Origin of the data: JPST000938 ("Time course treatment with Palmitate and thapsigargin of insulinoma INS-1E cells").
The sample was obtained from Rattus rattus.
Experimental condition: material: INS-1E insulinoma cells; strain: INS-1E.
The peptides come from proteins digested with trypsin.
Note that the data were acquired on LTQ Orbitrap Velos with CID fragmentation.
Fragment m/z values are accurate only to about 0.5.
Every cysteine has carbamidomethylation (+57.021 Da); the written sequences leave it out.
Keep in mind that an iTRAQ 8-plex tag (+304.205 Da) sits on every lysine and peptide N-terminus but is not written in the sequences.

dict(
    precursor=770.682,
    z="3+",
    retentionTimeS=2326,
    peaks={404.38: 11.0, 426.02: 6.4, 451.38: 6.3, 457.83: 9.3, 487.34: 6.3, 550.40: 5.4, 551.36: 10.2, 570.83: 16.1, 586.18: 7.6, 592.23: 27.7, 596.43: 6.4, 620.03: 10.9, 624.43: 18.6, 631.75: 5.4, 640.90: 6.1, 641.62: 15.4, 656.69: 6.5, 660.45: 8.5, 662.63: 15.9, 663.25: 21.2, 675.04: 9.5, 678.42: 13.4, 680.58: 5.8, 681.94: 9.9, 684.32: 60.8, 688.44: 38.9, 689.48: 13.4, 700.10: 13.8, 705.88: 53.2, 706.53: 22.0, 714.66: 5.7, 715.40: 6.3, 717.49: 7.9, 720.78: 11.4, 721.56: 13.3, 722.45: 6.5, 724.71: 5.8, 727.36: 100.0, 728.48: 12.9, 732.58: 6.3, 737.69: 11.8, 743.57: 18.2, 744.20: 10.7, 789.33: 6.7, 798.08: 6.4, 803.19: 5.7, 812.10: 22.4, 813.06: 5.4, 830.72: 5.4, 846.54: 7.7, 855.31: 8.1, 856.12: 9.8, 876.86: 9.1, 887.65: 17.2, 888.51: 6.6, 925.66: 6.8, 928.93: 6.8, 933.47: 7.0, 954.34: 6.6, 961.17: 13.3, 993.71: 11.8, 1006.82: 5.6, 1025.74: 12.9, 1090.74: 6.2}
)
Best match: VM(+15.99)HPETM(+15.99)NTSGHDFEEL
ID confidence: firm
Mods: oxidation on M2 and oxidation on M7 | Monoisotopic mass: 2309.0247 Da | Cleavages seen: 11 of 16 | From protein: Neuroserpin (Serpini1, Q9JLD2)
Interpreted peaks: b1 at 404.38 | b5(2+) at 457.83 | b2 at 551.36 | b13(3+) at 592.23 | a3 at 660.45 | b15(3+) at 684.32 | b3 at 688.44 | b16(3+) at 727.36 | y6 at 789.33 | y14(2+) at 812.10 | y7 at 846.54 | b13(2+) at 887.65 | y8 at 933.47 | b14(2+) at 961.17 | b15(2+) at 1025.74